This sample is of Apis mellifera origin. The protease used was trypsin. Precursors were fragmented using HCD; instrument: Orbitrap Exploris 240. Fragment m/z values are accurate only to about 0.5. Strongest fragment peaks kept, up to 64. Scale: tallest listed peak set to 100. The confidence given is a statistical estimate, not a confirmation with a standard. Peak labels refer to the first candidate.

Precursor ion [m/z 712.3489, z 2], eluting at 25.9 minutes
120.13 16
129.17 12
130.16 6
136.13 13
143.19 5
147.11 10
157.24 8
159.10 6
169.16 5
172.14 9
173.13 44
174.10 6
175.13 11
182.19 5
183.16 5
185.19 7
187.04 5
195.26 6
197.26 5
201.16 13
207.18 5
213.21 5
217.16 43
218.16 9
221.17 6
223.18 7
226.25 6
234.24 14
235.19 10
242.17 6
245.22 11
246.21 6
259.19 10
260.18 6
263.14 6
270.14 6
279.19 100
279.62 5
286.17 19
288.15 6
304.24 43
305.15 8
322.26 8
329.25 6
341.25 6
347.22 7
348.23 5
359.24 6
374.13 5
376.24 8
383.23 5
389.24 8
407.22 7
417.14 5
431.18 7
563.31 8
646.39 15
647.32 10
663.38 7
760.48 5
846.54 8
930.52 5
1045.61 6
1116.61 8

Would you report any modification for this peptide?
Yes, the peptide bears oxidation on M4.

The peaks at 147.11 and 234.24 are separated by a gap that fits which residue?
gap=87.13; residue=serine (S); residue mass=87.03

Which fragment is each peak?
  147.11 y(1) +K
  234.24 y(2) +S
  376.24 y(4) +AA
  663.38 y(6) +TW
  201.16 b(2) +SI
  329.25 b(3) +Q
  129.17 y(1)-H2O
  217.16 y(2)-NH3
  288.15 y(3)-NH3
  359.24 y(4)-NH3
  646.39 y(6)-NH3
  930.52 y(9)-H2O
  183.16 b(2)-H2O
  173.13 a(2)
  563.31 a(5)
  159.10 Imm-W

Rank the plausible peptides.
SIQM(+15.99)DGLTWAASK - 0.99

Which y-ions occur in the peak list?
y1, y2, y4 and y6.

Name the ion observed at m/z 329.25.
The m/z 329.25 peak is b(3), meaning the first 3 residues (SIQ), charge 1+.

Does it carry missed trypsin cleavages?
No, none.